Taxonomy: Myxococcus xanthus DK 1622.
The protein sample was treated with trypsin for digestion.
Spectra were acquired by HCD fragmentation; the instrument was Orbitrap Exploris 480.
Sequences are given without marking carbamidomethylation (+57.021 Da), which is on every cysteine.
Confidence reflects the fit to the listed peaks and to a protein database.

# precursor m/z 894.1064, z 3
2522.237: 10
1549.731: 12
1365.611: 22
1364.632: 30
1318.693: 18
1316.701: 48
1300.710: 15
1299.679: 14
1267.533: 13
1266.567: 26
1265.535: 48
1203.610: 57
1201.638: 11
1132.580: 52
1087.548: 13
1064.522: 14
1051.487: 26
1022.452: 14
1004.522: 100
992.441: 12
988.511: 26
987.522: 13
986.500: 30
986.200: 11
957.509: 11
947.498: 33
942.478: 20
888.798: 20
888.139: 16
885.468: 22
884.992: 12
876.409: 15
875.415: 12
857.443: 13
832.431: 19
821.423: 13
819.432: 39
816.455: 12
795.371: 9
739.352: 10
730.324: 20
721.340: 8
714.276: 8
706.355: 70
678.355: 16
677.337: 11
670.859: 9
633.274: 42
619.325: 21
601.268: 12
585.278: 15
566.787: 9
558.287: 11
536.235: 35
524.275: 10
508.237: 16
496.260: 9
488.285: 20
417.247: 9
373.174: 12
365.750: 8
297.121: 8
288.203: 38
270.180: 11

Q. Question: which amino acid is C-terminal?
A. Arginine, i.e. R.

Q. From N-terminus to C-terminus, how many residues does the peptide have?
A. The peptide is 25 residues long.

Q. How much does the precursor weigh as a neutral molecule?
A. Result 2679.297 Da; calc: (m/z − 1.00728) × 3.

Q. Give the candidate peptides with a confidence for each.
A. LSGDYPAGNFNEVLAQGQLSMAELR (prob. 0.99)

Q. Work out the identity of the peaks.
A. 1004.522 = y9, 706.355 = y6, 1203.610 = y11, 1132.580 = y10, 1316.701 = y12, 1265.535 = b12, 819.432 = y7, 288.203 = y2, 536.235 = b5, 947.498 = y8, 986.500 = y9-H2O, 619.325 = y5, 488.285 = y4, 508.237 = a5, 1022.452 = b10, 1299.679 = y12-NH3, 1064.522 = y20-NH3++, 821.423 = y15-NH3++, 373.174 = b4, 558.287 = y10-NH3++, 417.247 = y3, 566.787 = y10++